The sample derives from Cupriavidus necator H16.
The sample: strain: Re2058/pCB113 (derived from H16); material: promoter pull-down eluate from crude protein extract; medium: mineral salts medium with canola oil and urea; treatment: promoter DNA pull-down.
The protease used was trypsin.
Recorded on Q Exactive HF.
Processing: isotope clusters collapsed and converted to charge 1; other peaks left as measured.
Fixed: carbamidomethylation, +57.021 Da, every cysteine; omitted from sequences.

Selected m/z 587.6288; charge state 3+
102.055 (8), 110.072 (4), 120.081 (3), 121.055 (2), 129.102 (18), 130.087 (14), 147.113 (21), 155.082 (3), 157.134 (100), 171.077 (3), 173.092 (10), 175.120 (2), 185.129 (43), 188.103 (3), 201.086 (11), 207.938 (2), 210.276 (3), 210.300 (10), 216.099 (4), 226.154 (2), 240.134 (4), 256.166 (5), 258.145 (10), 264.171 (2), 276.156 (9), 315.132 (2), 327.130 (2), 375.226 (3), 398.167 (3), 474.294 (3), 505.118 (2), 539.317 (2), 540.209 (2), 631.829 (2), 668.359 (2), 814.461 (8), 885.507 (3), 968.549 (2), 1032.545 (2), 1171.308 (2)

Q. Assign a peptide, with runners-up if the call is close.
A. ALAENTEM(ox)APKDVVEK
Assignment confidence: 99%
Alternative assignments: nothing close

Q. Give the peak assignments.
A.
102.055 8 imm E
110.072 4 unknown
120.081 3 unknown
121.055 2 unknown
129.102 18 y(1)-18
130.087 14 y(1)-17
147.113 21 y(1)
155.082 3 unknown
157.134 100 a(2)
171.077 3 unknown
173.092 10 AE-28 internal
175.120 2 unknown
185.129 43 b(2)
188.103 3 NT-28 internal
201.086 11 AE internal
207.938 2 unknown
210.276 3 unknown
210.300 10 unknown
216.099 4 NT internal
226.154 2 PK internal
240.134 4 unknown
256.166 5 b(3)
258.145 10 y(2)-18
264.171 2 unknown
276.156 9 y(2)
315.132 2 AEN internal
327.130 2 unknown
375.226 3 y(3)
398.167 3 unknown
474.294 3 y(4)
505.118 2 unknown
539.317 2 PKDVV internal
540.209 2 unknown
631.829 2 unknown
668.359 2 PKDVVE internal
814.461 8 y(7)
885.507 3 y(8)
968.549 2 y(9)-64
1032.545 2 y(9)
1171.308 2 unknown

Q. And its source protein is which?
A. ATP-dependent protease subunit HslV (hslV, Q0KF70), residues 141 to 156.

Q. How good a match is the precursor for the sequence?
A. Calculated m/z: 587.6293; error: -0.9 ppm.

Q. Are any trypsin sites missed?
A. Number missed: 1, directly after K11.